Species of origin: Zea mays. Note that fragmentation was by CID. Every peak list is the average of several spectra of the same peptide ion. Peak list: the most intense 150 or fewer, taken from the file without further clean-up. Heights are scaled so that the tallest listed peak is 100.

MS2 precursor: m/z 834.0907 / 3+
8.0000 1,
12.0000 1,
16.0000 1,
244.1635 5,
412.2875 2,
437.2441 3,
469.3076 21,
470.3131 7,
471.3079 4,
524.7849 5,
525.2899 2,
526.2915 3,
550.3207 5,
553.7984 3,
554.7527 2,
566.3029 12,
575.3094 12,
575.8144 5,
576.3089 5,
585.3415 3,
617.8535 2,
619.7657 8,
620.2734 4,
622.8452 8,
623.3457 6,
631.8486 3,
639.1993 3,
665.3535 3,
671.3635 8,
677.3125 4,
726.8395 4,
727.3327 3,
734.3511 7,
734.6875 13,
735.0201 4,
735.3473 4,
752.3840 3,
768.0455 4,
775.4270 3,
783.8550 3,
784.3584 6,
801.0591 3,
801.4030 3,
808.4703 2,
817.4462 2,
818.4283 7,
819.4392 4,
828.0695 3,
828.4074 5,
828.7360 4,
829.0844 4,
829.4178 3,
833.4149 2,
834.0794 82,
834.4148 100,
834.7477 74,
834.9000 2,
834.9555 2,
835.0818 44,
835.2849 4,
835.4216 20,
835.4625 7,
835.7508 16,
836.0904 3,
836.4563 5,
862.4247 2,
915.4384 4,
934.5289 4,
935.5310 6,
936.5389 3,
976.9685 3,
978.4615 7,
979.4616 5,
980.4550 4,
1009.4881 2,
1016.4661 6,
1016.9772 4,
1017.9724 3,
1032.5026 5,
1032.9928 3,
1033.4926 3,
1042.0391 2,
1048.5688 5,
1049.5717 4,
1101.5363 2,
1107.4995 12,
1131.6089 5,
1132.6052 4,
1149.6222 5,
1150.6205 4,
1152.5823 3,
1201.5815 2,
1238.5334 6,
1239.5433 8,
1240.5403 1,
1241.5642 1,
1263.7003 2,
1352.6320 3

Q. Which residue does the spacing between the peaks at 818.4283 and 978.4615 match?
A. The spacing comes out at 160.0332. That corresponds to cysteine (C) with carbamidomethylation, residue mass 160.0306.

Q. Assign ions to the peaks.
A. 244.1635 y(2)+ +PK, 469.3076 y(4)+ +PK, 671.3635 y(6)+ +SD, 818.4283 y(7)+ +F, 978.4615 y(8)+ +C[Carbamidomethyl], 1107.4995 y(9)+ +E, 1238.5334 y(10)+ +M, 619.7657 y(10)++, 726.8395 y(12)++ +TI, 783.8550 y(13)++ +N, 1032.5026 y(18)++, 734.3511 y(19)+++ +H, 801.0591 y(21)+++ +TV, 437.2441 b(4)+, 550.3207 b(5)+ +L, 665.3535 b(6)+ +D, 934.5289 b(9)+ +GLV, 1048.5688 b(10)+ +N, 524.7849 b(10)++, 1149.6222 b(11)+ +T, 575.3094 b(11)++, 631.8486 b(12)++ +I, 915.4384 b(16)++, 1016.4661 b(18)++ +SD, 817.4462 b(8)-H2O+, 1131.6089 b(11)-H2O+, 566.3029 b(11)-H2O++, 622.8452 b(12)-H2O++, 828.0695 precursor-H2O+++, 828.4074 precursor-NH3+++, 834.0794 precursor+++, 470.3131 y(4)+ M+1, 525.2899 b(10)++ M+1, 575.8144 b(11)++ M+1, 576.3089 b(11)++ M+2, 620.2734 y(10)++ M+1, 623.3457 b(12)-H2O++ M+1, 727.3327 y(12)++ M+1, 734.6875 y(19)+++ M+1, 735.0201 y(19)+++ M+2, 735.3473 y(19)+++ M+3, 784.3584 y(13)++ M+1, 801.4030 y(21)+++ M+1, 819.4392 y(7)+ M+1, 828.7360 precursor-NH3+++ M+1, 829.0844 precursor-NH3+++ M+2, 829.4178 precursor-NH3+++ M+3, 834.4148 precursor+++ M+1, 834.7477 precursor+++ M+2, 835.0818 precursor+++ M+3, 979.4616 y(8)+ M+1, 980.4550 y(8)+ M+2, 1016.9772 b(18)++ M+1, 1032.9928 y(18)++ M+1, 1033.4926 y(18)++ M+2, 1049.5717 b(10)+ M+1, 1132.6052 b(11)-H2O+ M+1, 1150.6205 b(11)+ M+1, 1239.5433 y(10)+ M+1, 1240.5403 y(10)+ M+2, 1241.5642 y(10)+ M+3

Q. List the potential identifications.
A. VTVHLDGLVNTIMEC[Carbamidomethyl]FSDPKPK
Estimated probability: 99%